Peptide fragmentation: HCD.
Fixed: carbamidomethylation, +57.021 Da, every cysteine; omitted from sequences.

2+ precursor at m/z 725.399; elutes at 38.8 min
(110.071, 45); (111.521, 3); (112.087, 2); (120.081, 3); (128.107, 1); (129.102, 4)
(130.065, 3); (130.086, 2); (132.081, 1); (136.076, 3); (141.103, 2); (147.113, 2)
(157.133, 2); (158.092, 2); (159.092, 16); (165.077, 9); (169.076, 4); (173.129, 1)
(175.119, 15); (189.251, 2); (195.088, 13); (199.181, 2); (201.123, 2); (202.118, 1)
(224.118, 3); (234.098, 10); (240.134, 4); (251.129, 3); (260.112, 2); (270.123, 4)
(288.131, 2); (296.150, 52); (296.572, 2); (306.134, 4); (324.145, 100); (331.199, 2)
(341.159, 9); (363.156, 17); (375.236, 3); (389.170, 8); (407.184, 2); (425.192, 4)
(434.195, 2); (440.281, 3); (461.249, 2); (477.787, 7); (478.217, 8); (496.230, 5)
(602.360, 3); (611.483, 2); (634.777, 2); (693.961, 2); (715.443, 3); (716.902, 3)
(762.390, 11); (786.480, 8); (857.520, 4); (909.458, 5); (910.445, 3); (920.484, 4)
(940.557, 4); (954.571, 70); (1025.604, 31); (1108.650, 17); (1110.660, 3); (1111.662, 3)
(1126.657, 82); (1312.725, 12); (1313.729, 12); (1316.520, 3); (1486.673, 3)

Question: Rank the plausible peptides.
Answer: HWTAPAALQVTVR (99%)

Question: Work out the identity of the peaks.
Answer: 324.145 b2; 1126.657 y11; 954.571 y9; 296.150 a2; 110.071 immonium H; 1025.604 y10; 1108.650 y11-H2O; 159.092 immonium W; 175.119 y1; 1313.729 y12 isotope; 1312.725 y12; 786.480 y7; 478.217 b4-H2O; 477.787 y9(2+); 496.230 b4; 270.123 internal-WT-H2O; 857.520 y8; 425.192 b3; 240.134 internal-APA; 306.134 b2-H2O; 715.443 y6; 602.360 y5; 375.236 y3; 288.131 internal-WT; 201.123 internal-VT; 158.092 y1-NH3; 407.184 b3-H2O; 112.087 immonium R-NH3; 173.129 internal-VT-CO